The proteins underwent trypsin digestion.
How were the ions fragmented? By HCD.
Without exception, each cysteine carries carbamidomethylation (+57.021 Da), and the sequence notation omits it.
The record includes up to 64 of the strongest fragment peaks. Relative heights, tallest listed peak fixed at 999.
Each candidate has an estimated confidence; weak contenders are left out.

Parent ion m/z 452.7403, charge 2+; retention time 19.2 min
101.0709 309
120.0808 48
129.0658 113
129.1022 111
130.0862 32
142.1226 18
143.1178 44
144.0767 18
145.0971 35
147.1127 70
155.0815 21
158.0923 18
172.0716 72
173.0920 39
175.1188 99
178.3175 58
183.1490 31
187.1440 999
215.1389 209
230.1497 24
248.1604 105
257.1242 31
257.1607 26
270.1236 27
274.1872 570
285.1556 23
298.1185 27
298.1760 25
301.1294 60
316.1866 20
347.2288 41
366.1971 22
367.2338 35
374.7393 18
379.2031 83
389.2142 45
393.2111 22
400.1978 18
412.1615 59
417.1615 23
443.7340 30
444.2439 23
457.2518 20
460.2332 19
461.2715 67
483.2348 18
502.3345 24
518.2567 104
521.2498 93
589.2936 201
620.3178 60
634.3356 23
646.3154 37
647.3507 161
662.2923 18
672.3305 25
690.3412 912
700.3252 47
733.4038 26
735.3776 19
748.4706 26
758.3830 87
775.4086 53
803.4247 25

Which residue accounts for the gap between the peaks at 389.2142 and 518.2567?
A residue mass of 129.0426, that of glutamate (E), matches the observed gap of 129.0425.

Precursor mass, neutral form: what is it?
903.466 Da, which is the difference m/z − 1.00728 multiplied by 2.

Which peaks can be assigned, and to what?
175.1188 → y1
274.1872 → y2
389.2142 → y3
518.2567 → y4
589.2936 → y5
690.3412 → y6
803.4247 → y7
215.1389 → b2
316.1866 → b3
158.0923 → y1-NH3
257.1607 → y2-NH3
672.3305 → y6-H2O
393.2111 → y7-H2O²⁺
298.1760 → b3-H2O
187.1440 → a2
443.7340 → precursor-H2O²⁺
145.0971 → int. TA-CO
155.0815 → int. TA-H2O
173.0920 → int. TA
417.1615 → int. TAED

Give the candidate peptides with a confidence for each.
TLTAEDVR
Estimated probability: 0.99
Probable co-eluting peptide: GAQWNVTK (2+, m/z 452.24): b2 129.0658, y1 147.1127, y2 248.1604, b3 257.1242, y3 347.2288, y4 461.2715, y5 647.3507, y6 775.4086